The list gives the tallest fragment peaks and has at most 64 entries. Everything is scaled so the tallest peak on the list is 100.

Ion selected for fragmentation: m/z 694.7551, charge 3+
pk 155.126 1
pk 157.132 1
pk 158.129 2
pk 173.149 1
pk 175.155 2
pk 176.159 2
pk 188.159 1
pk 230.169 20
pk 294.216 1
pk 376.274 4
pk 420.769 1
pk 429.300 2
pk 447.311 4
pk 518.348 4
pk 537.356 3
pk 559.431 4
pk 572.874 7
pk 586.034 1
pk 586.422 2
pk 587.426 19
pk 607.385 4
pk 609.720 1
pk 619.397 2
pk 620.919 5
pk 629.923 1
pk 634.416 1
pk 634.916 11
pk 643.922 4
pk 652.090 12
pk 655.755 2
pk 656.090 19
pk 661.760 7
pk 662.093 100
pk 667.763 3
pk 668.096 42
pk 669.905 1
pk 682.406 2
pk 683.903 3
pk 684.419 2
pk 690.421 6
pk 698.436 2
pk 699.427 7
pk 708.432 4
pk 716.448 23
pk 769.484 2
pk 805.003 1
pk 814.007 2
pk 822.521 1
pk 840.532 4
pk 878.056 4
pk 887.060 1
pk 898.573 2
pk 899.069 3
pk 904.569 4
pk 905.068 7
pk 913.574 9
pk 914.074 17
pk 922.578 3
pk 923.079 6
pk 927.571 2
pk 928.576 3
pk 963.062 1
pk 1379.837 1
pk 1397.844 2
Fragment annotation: 376.274 is y1 +K[TMT6plex], 447.311 is y2 +A, 518.348 is y3 +A, 619.397 is y4 +T, 716.448 is y5 +P, 537.356 is y6++ +K[TMT6plex], 572.874 is y7++ +A, 587.426 is b1 +[TMT6plex]-K[TMT6plex], 294.216 is b1++, 683.903 is b6++, 429.300 is y2-H2O, 698.436 is y5-H2O, 699.427 is y5-NH3, 607.385 is y8-H3PO4++, 1397.844 is y10-H3PO4, 840.532 is b4-H3PO4, 420.769 is b4-H3PO4++, 634.916 is b6-H3PO4++, 769.484 is b9-H3PO4++, 805.003 is b10-H3PO4++, 559.431 is a1, 662.093 is prec-H3PO4+++, 230.169 is whole tag
Peptide: [TMT6plex]-K[TMT6plex]PSS[Phospho]AK[TMT6plex]PTAAK[TMT6plex]
How sure: 90%
Other contenders: [TMT6plex]-K[TMT6plex]PS[Phospho]SAK[TMT6plex]PTAAK[TMT6plex] (confidence 5%)
The doubt is over which residue is modified.
Theoretical neutral mass: 2081.2421 Da
Mass error: +0.6 ppm
Matched intensity: 55%
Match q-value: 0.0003
Precursor neutral mass: 2081.243 Da

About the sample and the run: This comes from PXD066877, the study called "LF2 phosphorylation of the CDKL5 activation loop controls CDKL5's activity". Taxon: Chlamydomonas reinhardtii. The study asks how the kinase CDKL5 (LF5) is activated by LF2 and how its loss changes cilia in Chlamydomonas. Purified flagella from wild type and lf5 mutant cells, along with CDKL5 mutant and rescued strains, were compared by TMT-labelled proteomics and phosphoproteomics. Each run holds a TMT mix of several strains. Enzyme used for proteolysis: trypsin. Fragmentation used: HCD.